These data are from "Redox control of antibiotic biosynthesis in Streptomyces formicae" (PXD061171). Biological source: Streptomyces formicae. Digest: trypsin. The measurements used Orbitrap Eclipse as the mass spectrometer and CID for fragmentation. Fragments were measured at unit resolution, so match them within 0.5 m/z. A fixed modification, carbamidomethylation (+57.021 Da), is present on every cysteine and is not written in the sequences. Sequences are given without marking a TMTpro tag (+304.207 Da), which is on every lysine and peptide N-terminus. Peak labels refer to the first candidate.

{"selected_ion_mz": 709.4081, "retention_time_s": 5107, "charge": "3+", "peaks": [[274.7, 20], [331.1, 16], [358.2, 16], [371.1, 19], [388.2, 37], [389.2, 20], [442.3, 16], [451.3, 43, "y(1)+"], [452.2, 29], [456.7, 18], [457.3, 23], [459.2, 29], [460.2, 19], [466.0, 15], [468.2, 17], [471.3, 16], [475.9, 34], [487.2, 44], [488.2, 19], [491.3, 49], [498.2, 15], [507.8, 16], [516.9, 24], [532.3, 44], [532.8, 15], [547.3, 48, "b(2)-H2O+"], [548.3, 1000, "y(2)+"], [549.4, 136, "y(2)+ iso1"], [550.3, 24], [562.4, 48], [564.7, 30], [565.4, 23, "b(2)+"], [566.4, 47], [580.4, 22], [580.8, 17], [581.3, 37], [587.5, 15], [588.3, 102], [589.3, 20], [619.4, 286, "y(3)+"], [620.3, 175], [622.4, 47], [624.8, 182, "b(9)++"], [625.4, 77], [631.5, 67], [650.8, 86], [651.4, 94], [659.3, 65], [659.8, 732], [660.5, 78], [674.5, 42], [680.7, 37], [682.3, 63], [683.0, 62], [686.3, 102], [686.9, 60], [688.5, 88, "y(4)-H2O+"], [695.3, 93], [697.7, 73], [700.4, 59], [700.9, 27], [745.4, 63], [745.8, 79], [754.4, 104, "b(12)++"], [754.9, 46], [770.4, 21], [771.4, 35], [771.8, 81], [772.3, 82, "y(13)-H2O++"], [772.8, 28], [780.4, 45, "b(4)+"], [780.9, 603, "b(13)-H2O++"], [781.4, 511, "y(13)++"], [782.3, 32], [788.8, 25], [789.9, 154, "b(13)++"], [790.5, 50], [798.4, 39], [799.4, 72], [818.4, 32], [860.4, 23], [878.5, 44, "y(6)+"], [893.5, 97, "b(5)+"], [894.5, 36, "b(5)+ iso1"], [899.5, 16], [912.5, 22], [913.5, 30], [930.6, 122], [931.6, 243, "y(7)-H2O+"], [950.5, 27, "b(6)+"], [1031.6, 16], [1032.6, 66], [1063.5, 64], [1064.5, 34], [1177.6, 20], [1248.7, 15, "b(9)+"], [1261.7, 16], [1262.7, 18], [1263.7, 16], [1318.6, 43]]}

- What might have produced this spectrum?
  FLTNIGLNADGSAPK (high)

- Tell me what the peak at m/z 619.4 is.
  The peak at m/z 619.4 belongs to y(3)+, i.e. the last 3 residues (APK), charge 1+.

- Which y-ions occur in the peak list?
  y1, y2, y3, y6 and y13.

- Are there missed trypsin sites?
  No site was missed.

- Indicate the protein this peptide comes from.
  Membrane protein (KY5_3837, A0A291QBM4), residues 166 to 180.